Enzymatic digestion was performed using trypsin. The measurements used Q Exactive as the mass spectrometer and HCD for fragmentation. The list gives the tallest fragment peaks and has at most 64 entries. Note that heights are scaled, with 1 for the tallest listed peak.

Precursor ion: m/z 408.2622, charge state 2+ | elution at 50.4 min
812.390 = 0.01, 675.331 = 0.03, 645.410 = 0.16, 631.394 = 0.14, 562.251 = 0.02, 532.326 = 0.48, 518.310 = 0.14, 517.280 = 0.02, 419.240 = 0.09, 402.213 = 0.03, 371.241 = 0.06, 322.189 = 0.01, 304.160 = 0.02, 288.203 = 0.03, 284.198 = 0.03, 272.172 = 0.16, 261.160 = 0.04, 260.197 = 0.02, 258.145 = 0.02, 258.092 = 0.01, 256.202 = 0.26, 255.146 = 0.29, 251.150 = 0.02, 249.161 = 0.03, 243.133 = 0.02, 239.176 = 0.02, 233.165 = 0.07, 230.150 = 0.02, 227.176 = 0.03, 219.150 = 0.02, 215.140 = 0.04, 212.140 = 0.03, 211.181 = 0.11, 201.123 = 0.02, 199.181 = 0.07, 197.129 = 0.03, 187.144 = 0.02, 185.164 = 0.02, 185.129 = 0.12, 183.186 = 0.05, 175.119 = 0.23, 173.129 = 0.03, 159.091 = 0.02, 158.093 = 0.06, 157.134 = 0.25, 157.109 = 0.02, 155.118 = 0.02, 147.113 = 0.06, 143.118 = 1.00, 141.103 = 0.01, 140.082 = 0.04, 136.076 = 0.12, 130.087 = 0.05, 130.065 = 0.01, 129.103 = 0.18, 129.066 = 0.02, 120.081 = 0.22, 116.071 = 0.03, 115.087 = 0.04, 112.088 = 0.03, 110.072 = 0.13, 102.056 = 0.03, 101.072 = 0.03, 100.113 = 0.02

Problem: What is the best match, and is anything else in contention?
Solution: ALLFVPR
Conf.: very likely, 85%

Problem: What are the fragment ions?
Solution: 175.119 (y(1)), 272.172 (y(2)), 371.241 (y(3)), 518.310 (y(4)), 631.394 (y(5)), 185.129 (b(2)), 157.109 (y(1)-H2O), 158.093 (y(1)-NH3), 255.146 (y(2)-NH3), 157.134 (a(2)), 112.088 (imm R-NH3), 120.081 (imm F)

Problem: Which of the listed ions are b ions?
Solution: b2.